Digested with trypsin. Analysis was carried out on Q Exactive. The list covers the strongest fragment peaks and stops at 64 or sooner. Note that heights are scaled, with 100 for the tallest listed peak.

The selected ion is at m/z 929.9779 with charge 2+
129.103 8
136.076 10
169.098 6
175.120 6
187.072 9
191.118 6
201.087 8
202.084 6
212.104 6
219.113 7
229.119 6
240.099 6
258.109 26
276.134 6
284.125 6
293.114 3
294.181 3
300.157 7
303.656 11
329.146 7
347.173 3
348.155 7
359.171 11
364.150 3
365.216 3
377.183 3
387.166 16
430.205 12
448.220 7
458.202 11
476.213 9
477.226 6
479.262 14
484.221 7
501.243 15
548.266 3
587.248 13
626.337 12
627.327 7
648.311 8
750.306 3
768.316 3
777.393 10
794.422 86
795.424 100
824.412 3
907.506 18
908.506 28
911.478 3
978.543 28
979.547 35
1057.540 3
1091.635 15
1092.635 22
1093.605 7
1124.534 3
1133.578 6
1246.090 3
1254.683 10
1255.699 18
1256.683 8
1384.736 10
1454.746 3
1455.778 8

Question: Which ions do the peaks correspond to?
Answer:
mz,ion
294.181,y2
365.216,y3
479.262,y4
626.337,y5
794.422,y7
907.506,y8
978.543,y9
1091.635,y10
1254.683,y11
1454.746,y13
187.072,b2
258.109,b3
476.213,b5
768.316,b7
129.103,y1-H2O
777.393,y7-NH3
240.099,b3-H2O
387.166,b4-H2O
458.202,b5-H2O
587.248,b6-H2O
750.306,b7-H2O
448.220,a5
169.098,int(PA)
191.118,int(AF-CO)
201.087,int(AE)
219.113,int(AF)
276.134,int(GAF)
293.114,int(EY)
347.173,int(GAFA)
348.155,int(FAE)
364.150,int(AEY)
501.243,int(PAFNA)
648.311,int(PAFNAF)
136.076,Imm-Y

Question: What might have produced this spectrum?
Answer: EGAFAEYLAIPAFNAFK [99%]

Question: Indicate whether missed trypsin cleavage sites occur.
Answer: Zero missed sites.